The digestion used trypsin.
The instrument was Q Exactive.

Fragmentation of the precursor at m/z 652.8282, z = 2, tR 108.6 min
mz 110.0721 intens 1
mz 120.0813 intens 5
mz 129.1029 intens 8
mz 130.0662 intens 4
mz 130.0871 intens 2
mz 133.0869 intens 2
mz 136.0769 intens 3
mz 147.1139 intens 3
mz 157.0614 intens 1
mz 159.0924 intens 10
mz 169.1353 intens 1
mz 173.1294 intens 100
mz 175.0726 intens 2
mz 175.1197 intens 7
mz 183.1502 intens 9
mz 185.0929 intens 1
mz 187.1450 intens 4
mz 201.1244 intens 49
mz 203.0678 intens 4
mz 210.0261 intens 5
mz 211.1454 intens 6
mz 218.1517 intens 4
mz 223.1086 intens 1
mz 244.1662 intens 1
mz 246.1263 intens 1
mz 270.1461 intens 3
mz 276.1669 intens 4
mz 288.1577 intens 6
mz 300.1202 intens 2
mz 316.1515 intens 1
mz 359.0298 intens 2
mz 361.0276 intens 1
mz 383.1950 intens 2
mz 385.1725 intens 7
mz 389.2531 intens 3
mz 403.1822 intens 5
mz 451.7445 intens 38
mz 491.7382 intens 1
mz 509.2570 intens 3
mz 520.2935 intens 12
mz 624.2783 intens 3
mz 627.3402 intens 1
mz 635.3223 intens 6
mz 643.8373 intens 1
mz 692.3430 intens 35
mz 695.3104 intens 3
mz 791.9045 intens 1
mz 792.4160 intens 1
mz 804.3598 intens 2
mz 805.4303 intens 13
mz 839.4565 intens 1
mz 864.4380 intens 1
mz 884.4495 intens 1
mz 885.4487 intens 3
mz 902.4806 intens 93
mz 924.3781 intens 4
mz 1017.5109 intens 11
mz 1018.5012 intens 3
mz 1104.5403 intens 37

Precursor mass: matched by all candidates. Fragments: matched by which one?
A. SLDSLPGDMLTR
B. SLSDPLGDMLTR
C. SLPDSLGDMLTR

SLSDPLGDMLTR, choice B. b and y ions matched: 12 for A, 15 for B and 9 for C.

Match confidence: firm, 99%
Labelled peaks:
a2 173.1294
int SD-CO 175.0726
y1 175.1197
int PL-CO 183.1502
b2 201.1244
int SD 203.0678
int PL 211.1454
b3-H2O 270.1461
y2 276.1669
b3 288.1577
int SDP 300.1202
int LSD 316.1515
int DPLG 383.1950
b4-H2O 385.1725
y3 389.2531
b4 403.1822
y8²⁺ 451.7445
y9²⁺ 509.2570
y4 520.2935
y5 635.3223
y6 692.3430
y7 805.4303
y8-NH3 885.4487
y8 902.4806
y9 1017.5109
y10 1104.5403